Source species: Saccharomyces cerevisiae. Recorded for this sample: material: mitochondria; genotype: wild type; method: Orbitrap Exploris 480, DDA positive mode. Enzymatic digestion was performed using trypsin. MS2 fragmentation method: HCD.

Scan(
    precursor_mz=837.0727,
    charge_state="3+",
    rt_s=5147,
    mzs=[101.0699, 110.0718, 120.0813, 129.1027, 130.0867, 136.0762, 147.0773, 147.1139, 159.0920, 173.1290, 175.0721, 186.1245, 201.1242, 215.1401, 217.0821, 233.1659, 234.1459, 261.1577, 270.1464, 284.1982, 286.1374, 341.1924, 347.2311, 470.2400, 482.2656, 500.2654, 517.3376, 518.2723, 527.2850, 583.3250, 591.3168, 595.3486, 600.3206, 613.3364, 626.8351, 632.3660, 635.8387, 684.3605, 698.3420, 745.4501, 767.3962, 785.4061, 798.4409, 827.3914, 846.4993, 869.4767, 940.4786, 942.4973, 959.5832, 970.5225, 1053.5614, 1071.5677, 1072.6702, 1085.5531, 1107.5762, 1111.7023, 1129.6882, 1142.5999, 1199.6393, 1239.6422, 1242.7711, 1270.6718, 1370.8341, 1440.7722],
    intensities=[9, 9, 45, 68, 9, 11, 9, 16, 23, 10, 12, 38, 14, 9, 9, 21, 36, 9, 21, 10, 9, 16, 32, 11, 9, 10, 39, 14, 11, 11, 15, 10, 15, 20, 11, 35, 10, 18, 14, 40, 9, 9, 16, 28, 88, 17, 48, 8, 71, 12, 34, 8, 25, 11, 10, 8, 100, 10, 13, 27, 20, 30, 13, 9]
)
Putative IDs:
  SSLSEFTEGGFQWIIEDIEHGK [99%]
Chemical formula: C113H165N27O38
Theoretical neutral mass: 2508.1809 Da
Mass error: +6.1 ppm
Explained intensity: 36%
Bond coverage: 11 of 21
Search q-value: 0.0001
Protein: 2-oxoglutarate dehydrogenase, mitochondrial (KGD1, P20967)
Position in protein: 861-882
Taxon: Saccharomyces cerevisiae
Measured neutral mass: 2508.196 Da
Residues whose order the peaks leave open: L3-F11, H20-G21
Assignments: 101.07 [immonium Q]; 110.07 [immonium H]; 120.08 [immonium F]; 129.10 [y(1)-H2O]; 130.09 [y(1)-NH3]; 147.08 [a(2)]; 147.11 [y(1)]; 159.09 [immonium W]; 175.07 [b(2)]; 186.12 [y(2)-H2O]; 270.15 [b(3)-H2O]; 341.19 [y(3)]; 470.24 [y(4)]; 518.27 [y(9)-H2O²⁺]; 527.29 [y(9)²⁺]; 583.33 [y(5)]; 684.36 [y(11)²⁺]; 698.34 [y(6)]; 827.39 [y(7)]; 940.48 [y(8)]; 1053.56 [y(9)]; 1239.64 [y(10)]